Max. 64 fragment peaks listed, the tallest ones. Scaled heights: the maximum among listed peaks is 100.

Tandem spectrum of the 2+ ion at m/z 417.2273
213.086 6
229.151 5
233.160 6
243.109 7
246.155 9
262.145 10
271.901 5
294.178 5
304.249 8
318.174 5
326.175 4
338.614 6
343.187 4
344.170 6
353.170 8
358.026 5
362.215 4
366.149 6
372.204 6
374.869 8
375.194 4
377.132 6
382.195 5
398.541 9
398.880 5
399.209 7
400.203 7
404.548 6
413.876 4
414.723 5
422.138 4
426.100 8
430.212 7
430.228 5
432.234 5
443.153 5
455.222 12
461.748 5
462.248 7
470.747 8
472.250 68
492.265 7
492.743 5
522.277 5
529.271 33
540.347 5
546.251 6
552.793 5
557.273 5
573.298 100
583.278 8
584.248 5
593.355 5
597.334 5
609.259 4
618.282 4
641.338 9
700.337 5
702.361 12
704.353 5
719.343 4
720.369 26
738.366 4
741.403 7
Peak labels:
mz,ion
246.155,y2
362.215,b3
375.194,y3
455.222,y4-NH3
472.250,y4
573.298,y5
641.338,b6-H2O
702.361,y6-H2O
720.369,y6
Potential peptides:
- LFTPEAR, 99%
Modifications: none
Calculated mass: 832.4443 Da
Precursor mass error: -5.1 ppm
Bond coverage: 5 of 6
From protein: Uncharacterized protein (CCNA_03005, A0A0H3CC33)
Location: 123-129
Species: Caulobacter vibrioides
Neutral mass: 832.440 Da

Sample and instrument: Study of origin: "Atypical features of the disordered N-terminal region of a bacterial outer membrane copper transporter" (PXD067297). Source species: Caulobacter vibrioides NA1000. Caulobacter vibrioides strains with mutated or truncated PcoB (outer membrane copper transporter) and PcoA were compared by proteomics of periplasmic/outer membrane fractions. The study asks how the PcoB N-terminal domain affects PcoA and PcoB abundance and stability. Sample details: strain: NA1000; medium: PYE. Protein cleavage by trypsin. Instrument used: timsTOF Pro.